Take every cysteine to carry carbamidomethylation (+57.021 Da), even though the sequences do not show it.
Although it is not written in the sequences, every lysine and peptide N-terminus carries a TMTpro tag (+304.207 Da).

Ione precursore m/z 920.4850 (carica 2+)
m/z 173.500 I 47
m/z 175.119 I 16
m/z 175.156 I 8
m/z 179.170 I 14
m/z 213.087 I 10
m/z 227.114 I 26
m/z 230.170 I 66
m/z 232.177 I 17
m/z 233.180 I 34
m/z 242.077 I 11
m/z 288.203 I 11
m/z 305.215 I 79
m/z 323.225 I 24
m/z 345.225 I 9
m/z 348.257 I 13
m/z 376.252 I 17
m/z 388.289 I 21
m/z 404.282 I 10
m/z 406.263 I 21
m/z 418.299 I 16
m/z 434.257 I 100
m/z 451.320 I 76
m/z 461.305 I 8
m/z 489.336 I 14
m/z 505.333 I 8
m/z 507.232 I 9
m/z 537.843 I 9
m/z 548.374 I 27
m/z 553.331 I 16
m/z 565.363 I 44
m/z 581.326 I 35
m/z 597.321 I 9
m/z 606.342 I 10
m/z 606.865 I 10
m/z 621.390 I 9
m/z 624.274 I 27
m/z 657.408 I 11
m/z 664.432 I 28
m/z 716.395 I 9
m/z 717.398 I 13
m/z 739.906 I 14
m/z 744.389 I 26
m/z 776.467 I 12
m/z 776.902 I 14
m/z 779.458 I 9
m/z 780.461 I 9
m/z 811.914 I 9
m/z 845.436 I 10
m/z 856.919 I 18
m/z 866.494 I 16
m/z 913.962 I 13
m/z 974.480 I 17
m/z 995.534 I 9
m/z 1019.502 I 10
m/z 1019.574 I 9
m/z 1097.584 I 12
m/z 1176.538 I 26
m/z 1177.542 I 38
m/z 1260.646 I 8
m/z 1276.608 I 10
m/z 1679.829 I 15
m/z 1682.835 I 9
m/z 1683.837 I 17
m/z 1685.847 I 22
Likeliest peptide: EFYTESDVNK (secure, 99%)
Modifications: only the fixed ones | Formula: C70[13C]14H128N14[15N]4O27 | Theoretical neutral mass: 1838.9547 Da | Intensity explained: 40% | Cleavages seen: 9 of 9 | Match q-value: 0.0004 | Source protein: Adenylate cyclase type 2 (Adcy2, P26769) | Precursor neutral mass: 1838.955 Da
Matched peaks: 434.26: b1, 305.22: whole tag, 451.32: y1, 565.36: y2, 581.33: b2, 664.43: y3, 1176.54: b7, 744.39: b3, 406.26: a1, 974.48: b5, 553.33: a2, 866.49: y5, 845.44: b4, 716.40: a3, 779.46: y4, 995.53: y6

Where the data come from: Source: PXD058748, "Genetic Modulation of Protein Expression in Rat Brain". The sample originates from Rattus norvegicus. Recorded for this sample: material: whole brain. For digestion, trypsin was used. The mass spectrometer used was Orbitrap Fusion, with HCD as the fragmentation method.